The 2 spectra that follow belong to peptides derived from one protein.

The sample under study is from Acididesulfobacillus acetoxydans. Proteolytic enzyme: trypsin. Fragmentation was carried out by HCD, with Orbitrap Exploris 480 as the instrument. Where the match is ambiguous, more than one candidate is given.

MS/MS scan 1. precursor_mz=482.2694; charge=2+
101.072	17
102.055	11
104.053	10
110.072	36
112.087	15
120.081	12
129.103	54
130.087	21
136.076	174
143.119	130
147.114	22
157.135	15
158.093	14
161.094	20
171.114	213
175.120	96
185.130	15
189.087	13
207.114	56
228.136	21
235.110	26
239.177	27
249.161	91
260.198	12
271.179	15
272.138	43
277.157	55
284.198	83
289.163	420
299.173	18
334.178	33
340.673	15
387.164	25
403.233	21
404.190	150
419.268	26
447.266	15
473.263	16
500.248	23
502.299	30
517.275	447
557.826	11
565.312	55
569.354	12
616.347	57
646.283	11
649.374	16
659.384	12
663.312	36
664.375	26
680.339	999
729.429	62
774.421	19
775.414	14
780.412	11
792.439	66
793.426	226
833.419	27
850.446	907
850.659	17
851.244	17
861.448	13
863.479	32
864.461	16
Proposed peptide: IGIYLDNR (prob. 0.99)
Explained peaks: imm(R-NH3) at 112.087, imm(Y) at 136.076, a2 at 143.119, y1-NH3 at 158.093, b2 at 171.114, y1 at 175.120, int. IY-CO at 249.161, y2-NH3 at 272.138, int. IY at 277.157, b3 at 284.198, y2 at 289.163, int. GIY at 334.178, y5++ at 340.673, y3-NH3 at 387.164, y3 at 404.190, a4 at 419.268, b4 at 447.266, parent-H2O++ at 473.263, y4-NH3 at 500.248, y4 at 517.275, y5-NH3 at 663.312, y5 at 680.339, y6-H2O at 775.414, y6 at 793.426, y7-NH3 at 833.419, y7 at 850.446

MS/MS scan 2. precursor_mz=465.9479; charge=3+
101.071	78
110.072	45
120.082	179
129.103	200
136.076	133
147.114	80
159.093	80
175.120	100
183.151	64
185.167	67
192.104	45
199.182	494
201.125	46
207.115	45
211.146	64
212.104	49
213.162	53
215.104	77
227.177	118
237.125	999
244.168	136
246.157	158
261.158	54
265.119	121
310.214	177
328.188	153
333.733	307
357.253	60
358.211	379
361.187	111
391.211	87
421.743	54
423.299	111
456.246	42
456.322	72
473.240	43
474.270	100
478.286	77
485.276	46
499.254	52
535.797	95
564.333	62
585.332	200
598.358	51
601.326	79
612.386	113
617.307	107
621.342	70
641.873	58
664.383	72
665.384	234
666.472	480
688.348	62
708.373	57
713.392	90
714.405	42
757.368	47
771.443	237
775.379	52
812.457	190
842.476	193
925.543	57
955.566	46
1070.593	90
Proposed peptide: IIVDLAGIKDPNK (prob. 0.99)
Explained peaks: y1-H2O at 129.103, y1 at 147.114, int. IV-CO at 185.167, a2 at 199.182, int. PN at 212.104, int. IV at 213.162, int. VD at 215.104, b2 at 227.177, y4++ at 237.125, y2 at 261.158, int. IVD at 328.188, y3 at 358.211, y8++ at 421.743, y4 at 473.240, y9++ at 478.286, y10++ at 535.797, y11++ at 585.332, y5 at 601.326, y12++ at 641.873, y7 at 771.443, y8 at 842.476, y9 at 955.566, y10 at 1070.593
Probably co-isolated: SRFPEASFIDAR, charge 3, m/z 465.91; its peaks: y1 at 175.120, y2 at 246.157, y3 at 361.187, b3 at 391.211, y4 at 474.270, b5 at 617.307, y5 at 621.342, b6 at 688.348, y6 at 708.373, b7 at 775.379

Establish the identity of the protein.
Protein translocase subunit SecD (secD, A0A8S0WYV4).

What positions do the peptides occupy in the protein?
IIVDLAGIKDPNK (94-106), IGIYLDNR (172-179).

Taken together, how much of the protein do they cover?
Coverage by residue: 21 of 410 (5%).